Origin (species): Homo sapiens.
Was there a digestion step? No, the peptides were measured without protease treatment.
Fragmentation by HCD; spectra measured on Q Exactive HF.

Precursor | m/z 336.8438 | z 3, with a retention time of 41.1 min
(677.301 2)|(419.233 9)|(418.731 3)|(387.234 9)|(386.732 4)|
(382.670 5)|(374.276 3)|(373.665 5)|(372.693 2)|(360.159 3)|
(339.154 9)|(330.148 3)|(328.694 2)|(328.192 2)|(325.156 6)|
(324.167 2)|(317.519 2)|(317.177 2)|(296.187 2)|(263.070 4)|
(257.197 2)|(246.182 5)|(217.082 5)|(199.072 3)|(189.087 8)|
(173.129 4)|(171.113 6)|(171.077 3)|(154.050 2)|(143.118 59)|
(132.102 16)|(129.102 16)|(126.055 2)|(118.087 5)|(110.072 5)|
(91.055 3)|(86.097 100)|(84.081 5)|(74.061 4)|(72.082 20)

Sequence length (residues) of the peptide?
Residues: 9.

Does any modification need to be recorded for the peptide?
No.

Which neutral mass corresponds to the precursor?
The value is 1007.510 Da, the product of (m/z − 1.00728) and 3.

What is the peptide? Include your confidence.
SESHVHSLL
Assignment confidence: 95%
Other contenders: nothing close

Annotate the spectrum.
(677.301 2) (b6)|(419.233 9) (unknown)|(418.731 3) (unknown)|(387.234 9) (unknown)|(386.732 4) (unknown)|
(382.670 5) (b7^2+)|(374.276 3) (unknown)|(373.665 5) (b7-18^2+)|(372.693 2) (unknown)|(360.159 3) (unknown)|
(339.154 9) (b6^2+)|(330.148 3) (b6-18^2+)|(328.694 2) (unknown)|(328.192 2) (unknown)|(325.156 6) (unknown)|
(324.167 2) (internal-SHV)|(317.519 2) (unknown)|(317.177 2) (unknown)|(296.187 2) (unknown)|(263.070 4) (unknown)|
(257.197 2) (unknown)|(246.182 5) (unknown)|(217.082 5) (b2)|(199.072 3) (b2-18)|(189.087 8) (a2)|
(173.129 4) (unknown)|(171.113 6) (unknown)|(171.077 3) (unknown)|(154.050 2) (unknown)|(143.118 59) (unknown)|
(132.102 16) (y1)|(129.102 16) (unknown)|(126.055 2) (unknown)|(118.087 5) (unknown)|(110.072 5) (Imm-H)|
(91.055 3) (unknown)|(86.097 100) (Imm-L/I)|(84.081 5) (unknown)|(74.061 4) (unknown)|(72.082 20) (Imm-V)

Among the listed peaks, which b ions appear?
b2, b6 and b7.

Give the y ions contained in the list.
y1.

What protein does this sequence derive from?
Inositol hexakisphosphate and diphosphoinositol-pentakisphosphate kinase 1 (PPIP5K1, Q6PFW1), residues 841 to 849; number of other genes with the same peptide: 1.

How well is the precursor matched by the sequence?
Taking 336.8418 as the calculated m/z, the error equals +5.9 ppm.